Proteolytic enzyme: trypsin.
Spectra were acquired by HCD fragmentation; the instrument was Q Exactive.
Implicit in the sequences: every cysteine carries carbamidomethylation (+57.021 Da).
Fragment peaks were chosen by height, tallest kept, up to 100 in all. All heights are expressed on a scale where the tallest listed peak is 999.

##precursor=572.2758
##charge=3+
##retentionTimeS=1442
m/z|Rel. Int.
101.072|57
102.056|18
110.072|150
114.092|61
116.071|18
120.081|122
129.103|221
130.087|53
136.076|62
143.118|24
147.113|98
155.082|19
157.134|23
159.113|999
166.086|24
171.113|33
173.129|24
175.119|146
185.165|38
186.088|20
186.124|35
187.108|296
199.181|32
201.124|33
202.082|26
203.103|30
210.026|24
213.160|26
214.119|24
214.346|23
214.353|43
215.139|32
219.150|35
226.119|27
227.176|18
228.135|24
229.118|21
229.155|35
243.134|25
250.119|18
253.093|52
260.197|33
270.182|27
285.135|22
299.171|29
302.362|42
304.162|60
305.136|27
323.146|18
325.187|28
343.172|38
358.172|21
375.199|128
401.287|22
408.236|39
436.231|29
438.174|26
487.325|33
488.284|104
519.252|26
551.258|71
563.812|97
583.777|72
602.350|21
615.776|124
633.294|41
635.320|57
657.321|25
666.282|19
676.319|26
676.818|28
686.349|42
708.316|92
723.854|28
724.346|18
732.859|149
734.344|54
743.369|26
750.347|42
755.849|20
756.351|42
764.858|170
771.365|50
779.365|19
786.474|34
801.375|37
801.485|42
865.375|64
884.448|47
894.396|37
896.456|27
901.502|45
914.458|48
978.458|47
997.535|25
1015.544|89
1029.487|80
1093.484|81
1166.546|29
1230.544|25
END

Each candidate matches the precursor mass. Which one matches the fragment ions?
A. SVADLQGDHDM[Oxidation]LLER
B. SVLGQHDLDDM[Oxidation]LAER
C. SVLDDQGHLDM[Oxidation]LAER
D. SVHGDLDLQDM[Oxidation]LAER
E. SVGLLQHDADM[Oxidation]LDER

B, i.e. SVLGQHDLDDM[Oxidation]LAER. A count of matched b and y ions gives 5 for A, 14 for B, 9 for C, 8 for D and 5 for E.

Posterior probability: 99%
Peaks accounted for: y1+ (175.119) | y2+ (304.162) | y3+ (375.199) | y4+ (488.284) | y5+ (635.320) | y6+ (750.347) | y7+ (865.375) | y8+ (978.458) | y9+ (1093.484) | y10+ (1230.544) | y10++ (615.776) | y12++ (708.316) | y13++ (764.858) | b2+ (187.108) | y3-NH3+ (358.172) | y6-CH4SO+ (686.349) | y7-CH4SO+ (801.375) | y8-CH4SO+ (914.458) | y9-CH4SO+ (1029.487) | y10-CH4SO+ (1166.546) | y10-CH4SO++ (583.777) | y12-CH4SO++ (676.319) | y13-CH4SO++ (732.859) | y13-H2O++ (755.849) | y13-NH3++ (756.351) | a2+ (159.113) | LG-CO internal (143.118) | LG internal (171.113) | VL-CO internal (185.165) | GQ internal (186.088) | DL-CO internal (201.124) | VL internal (213.160) | DL internal (229.118) | HD internal (253.093) | VLG internal (270.182) | LGQ internal (299.171) | GQH internal (323.146) | LGQH internal (436.231) | GQHD internal (438.174) | immonium Q (101.072) | immonium E (102.056) | immonium H (110.072) | y12-CH4SO++ iso1 (676.818)